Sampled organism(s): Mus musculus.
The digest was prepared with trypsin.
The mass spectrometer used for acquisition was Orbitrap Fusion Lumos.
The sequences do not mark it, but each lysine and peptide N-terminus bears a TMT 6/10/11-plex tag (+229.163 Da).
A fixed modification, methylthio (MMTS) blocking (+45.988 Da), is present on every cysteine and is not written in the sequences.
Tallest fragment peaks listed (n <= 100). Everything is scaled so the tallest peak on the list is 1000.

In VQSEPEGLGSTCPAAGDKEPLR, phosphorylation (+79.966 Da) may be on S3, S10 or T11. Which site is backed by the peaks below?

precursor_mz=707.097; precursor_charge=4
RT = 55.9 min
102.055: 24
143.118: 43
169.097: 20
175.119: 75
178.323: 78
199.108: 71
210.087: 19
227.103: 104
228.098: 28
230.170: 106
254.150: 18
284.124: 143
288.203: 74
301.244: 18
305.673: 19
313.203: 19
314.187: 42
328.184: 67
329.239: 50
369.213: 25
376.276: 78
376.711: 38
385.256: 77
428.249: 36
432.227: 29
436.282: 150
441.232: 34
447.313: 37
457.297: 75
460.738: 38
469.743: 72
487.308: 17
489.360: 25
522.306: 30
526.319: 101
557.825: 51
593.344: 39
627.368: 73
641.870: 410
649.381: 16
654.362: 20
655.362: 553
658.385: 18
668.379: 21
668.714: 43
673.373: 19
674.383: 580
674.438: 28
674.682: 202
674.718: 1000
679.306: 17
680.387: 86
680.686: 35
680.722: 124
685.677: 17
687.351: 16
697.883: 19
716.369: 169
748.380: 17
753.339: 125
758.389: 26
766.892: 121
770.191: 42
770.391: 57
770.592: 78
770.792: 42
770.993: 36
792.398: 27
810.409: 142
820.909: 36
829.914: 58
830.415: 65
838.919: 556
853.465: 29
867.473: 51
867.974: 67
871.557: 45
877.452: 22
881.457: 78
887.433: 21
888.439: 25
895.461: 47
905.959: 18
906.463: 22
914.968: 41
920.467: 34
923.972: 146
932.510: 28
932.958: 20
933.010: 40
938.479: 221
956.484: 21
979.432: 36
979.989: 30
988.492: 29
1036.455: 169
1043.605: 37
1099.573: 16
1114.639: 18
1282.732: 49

The site turns out to be S3: VQS(+79.97)EPEGLGSTCPAAGDKEPLR. What is seen for y14++ at 838.919, y16++ at 923.972 and b7 at 1036.455 fits S3 and does not fit S10. With the modification on S3 there is a fit to y14++ at 838.919, y16++ at 923.972 and b7 at 1036.455; with it on T11 there is not.

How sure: 0.99
Fragment assignments: imm. E at 102.055, int. PA at 169.097, y1 at 175.119, int. EP-CO at 199.108, int. EP at 227.103, intact tag at 230.170, int. PEG at 284.124, y2 at 288.203, a1 at 301.244, b1 at 329.239, y3 at 385.256, y10+++ at 428.249, y5++ at 436.282, b2 at 457.297, int. KE at 487.308, y7++ at 522.306, b3-H3PO4 at 526.319, y8++ at 557.825, y9++ at 593.344, y10++ at 641.870, b4-H3PO4 at 655.362, y11++ at 716.369, b4 at 753.339, y12++ at 766.892, y13++ at 810.409, y14-H2O++ at 829.914, y14-H2O++ M+1 at 830.415, y14++ at 838.919, y5 at 871.557, b6-H3PO4 at 881.457, y15++ at 895.461, y16-H2O++ at 914.968, y16++ at 923.972, b7-H3PO4 at 938.479, b6 at 979.432, y17-NH3++ at 979.989, y17++ at 988.492, b7 at 1036.455, y7 at 1043.605, y8 at 1114.639, y10 at 1282.732
Probable second peptide in the scan: QAEEAEEQSNVNLAK (3+, m/z 706.71): y1 at 376.276, y2 at 447.313, y4 at 674.438, b4 at 687.351, b5 at 758.389, b6 at 887.433